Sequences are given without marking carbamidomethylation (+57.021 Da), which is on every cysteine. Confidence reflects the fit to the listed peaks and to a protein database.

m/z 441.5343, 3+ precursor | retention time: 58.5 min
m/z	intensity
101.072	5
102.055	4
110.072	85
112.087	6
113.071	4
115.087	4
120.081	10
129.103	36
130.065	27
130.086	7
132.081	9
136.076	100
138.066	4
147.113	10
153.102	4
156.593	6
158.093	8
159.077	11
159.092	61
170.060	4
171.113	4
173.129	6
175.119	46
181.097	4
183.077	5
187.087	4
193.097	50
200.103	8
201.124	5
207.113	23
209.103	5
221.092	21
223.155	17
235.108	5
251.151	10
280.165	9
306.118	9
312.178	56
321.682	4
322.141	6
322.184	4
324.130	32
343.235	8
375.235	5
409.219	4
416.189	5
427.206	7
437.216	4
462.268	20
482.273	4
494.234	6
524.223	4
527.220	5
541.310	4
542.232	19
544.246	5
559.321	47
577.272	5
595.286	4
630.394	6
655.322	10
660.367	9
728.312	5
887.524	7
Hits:
1. DAHIGTWDDHR (high)
Modified residues: none | Formula: C56H79N19O19 | Matched intensity: 41% | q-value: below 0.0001 | Species: Bordetella bronchiseptica | Precursor neutral mass: 1321.581 Da | Order not fixed by the main ion series: D1-H3
Annotation: 110.07 is H immonium | 159.09 is W immonium | 312.18 is y2 | 175.12 is y1 | 324.13 is b3 | 542.23 is y4 | 159.08 is a2 | 306.12 is b3-H2O | 158.09 is y1-NH3 | 427.21 is y3 | 112.09 is R-NH3 immonium | 156.59 is y2++ | 494.23 is b5 | 728.31 is y5 | 577.27 is b6-H2O | 595.29 is b6 | 437.22 is b4 | 524.22 is y4-H2O | 409.22 is a4

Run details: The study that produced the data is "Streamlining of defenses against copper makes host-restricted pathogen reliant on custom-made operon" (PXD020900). The sample derives from Bordetella bronchiseptica. Sample conditions: material: cells; medium: Stainer-Scholte medium. Digestion: trypsin. Instrument | Q Exactive.